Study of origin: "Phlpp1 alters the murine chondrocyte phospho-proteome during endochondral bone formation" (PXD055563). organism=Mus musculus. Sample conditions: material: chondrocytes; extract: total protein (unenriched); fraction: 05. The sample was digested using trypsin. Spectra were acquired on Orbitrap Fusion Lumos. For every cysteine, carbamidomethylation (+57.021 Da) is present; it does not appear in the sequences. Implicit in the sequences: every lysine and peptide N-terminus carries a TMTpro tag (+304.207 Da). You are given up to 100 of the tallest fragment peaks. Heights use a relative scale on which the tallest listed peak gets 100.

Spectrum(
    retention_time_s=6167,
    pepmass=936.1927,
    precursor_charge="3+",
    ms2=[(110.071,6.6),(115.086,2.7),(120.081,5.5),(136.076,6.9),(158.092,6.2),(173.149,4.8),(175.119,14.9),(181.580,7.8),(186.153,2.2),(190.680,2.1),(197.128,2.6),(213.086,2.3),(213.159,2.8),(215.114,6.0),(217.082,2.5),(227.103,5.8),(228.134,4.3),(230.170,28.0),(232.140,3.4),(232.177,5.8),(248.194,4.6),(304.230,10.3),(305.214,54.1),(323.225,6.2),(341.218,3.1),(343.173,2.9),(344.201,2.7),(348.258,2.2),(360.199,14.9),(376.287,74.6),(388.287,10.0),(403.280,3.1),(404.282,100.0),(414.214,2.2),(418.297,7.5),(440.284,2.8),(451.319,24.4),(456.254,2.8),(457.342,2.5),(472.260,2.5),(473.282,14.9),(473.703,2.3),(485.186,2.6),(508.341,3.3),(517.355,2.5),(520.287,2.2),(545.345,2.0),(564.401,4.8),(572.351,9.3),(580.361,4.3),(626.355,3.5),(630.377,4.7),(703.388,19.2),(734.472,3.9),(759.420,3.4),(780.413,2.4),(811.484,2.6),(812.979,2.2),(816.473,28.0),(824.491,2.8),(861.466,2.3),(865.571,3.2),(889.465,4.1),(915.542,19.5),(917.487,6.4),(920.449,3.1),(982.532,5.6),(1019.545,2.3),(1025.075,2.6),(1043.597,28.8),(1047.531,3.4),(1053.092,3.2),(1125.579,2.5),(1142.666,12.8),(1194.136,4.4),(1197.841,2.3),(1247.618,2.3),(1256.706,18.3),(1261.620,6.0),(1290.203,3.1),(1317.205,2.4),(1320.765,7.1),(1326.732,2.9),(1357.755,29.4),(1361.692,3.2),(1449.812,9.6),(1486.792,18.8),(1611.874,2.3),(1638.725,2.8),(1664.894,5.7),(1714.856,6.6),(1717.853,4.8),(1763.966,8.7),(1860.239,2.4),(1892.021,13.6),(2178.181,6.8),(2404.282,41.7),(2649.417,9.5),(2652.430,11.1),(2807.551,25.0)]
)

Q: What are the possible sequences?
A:
  VPEEEKETNVQVLMVLGAGR	99%

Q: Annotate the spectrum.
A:
mz,ion
158.092,y1-NH3
175.119,y1
213.159,int(VL)
215.114,y2-NH3
227.103,int(PE)
228.134,int(VQ)
232.140,y2
305.214,cleaved tag
341.218,int(QVL)
343.173,y4-NH3
344.201,int(VLM)
360.199,y4
376.287,a1
404.282,b1
440.284,int(VQVL)
456.254,y5-NH3
472.260,int(QVLM)
473.282,y5
485.186,int(PEEE)
572.351,y6
630.377,b3
703.388,y7
759.420,b4
816.473,y8
915.542,y9
917.487,int(PEEEK)
1043.597,y10
1142.666,y11
1256.706,y12
1320.765,b6
1357.755,y13
1449.812,b7
1486.792,y14
1664.894,b9
1763.966,b10
1892.021,b11

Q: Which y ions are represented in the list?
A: y1, y2, y4, y5, y6, y7, y8, y9, y10, y11, y12, y13 and y14.

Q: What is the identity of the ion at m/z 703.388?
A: m/z 703.388 is labelled y7, which refers to the last 7 residues (MVLGAGR), charge 1+.

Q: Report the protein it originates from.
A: Protein arginine N-methyltransferase 5 (Prmt5, Q8CIG8), residues 349 to 368.